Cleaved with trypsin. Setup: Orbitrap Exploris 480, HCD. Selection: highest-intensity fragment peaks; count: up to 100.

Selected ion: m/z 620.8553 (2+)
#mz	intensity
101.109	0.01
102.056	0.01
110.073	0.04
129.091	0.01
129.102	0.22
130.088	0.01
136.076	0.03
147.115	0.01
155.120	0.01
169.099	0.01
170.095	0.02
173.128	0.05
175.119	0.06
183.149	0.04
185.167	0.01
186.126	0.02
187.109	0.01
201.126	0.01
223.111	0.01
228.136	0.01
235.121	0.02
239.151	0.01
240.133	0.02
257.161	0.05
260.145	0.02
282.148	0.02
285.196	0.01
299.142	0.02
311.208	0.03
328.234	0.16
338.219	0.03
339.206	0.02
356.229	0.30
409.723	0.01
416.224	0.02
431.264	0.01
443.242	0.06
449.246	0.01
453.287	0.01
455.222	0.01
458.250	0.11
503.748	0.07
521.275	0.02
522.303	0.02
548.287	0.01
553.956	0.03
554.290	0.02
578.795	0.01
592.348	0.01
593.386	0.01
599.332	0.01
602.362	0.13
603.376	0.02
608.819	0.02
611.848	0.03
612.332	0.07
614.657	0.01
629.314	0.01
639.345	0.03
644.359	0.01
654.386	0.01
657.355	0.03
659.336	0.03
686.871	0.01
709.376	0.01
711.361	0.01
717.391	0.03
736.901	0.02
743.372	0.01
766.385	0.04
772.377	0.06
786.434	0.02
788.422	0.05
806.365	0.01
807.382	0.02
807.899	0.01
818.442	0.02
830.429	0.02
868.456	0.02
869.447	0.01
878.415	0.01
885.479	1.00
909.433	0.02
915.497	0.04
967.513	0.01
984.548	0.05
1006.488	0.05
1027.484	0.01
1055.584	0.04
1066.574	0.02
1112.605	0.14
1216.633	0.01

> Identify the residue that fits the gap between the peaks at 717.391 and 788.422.
Taking the difference yields 71.031, in agreement with alanine (A), residue mass 71.037.

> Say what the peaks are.
y1 175.119 | y6 602.362 | y7 717.391 | y8 788.422 | y9 885.479 | y9²⁺ 443.242 | y10 984.548 | y11 1055.584 | y12 1112.605 | b2 186.126 | b3 257.161 | b4 356.229 | b7 639.345 | b11 967.513 | y9-NH3 868.456 | y12-NH3²⁺ 548.287 | b2-NH3 169.099 | b3-H2O 239.151 | b3-NH3 240.133 | b4-H2O 338.219 | b4-NH3 339.206 | a1 101.109 | a4 328.234 | precursor-H2O²⁺ 611.848 | internal GAV 228.136

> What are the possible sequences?
1) KGAVPADAGSLVR	99%

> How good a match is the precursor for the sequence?
The calculated value is m/z 620.8540, and the resulting error is +2.0 ppm.

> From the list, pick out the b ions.
b2, b3, b4, b7 and b11.

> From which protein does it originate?
Chloride channel core (Amuc_0367, B2UN00), residues 519 to 531.

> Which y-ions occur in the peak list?
y1, y6, y7, y8, y9, y10, y11 and y12.